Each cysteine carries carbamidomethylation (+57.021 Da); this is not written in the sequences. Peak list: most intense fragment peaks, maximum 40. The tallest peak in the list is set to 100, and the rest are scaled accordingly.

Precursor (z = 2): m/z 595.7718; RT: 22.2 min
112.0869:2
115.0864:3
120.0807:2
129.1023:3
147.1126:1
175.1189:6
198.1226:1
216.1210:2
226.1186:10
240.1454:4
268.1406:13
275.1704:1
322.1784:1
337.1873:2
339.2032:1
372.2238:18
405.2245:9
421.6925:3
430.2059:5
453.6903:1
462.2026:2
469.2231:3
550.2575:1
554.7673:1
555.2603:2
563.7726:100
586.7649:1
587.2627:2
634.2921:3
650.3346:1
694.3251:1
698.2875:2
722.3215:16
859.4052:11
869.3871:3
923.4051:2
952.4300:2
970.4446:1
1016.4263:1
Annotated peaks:
mz,ion
175.1189,y1 +R
469.2231,y3 +FM(+15.99)
698.2875,y6 +GGD
923.4051,y8 +PQ
462.2026,y8^2
268.1406,b2 +(-17.03)-QR
722.3215,b7
869.3871,b8 +F
1016.4263,b9 +M(+15.99)
405.2245,y3-CH4SO
634.2921,y6-CH4SO
859.4052,y8-CH4SO
430.2059,y8-CH4SO^2
453.6903,y8-NH3^2
952.4300,b9-CH4SO
240.1454,a2
694.3251,a7
563.7726,precursor-CH4SO^2
586.7649,precursor-H2O^2
587.2627,precursor-NH3^2
112.0869,Imm-R-NH3
120.0807,Imm-F
Best hit: (-17.03)-QRPQGGDFM(+15.99)R (99%)
PTMs: cyclisation to pyroglutamate on the N-terminus and oxidation on M9
Precursor error: -0.7 ppm
Share of listed intensity explained: 78%
Stretches of unproven order: Q1-R2, P3-Q4, G5-D7

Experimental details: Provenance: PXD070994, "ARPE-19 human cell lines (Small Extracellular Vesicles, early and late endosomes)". Sample organism: Homo sapiens. Conditions of this sample: strain: ARPE-19; material: late endosomes; genotype: wild type. The protease used was trypsin. Data were collected on Q Exactive HF.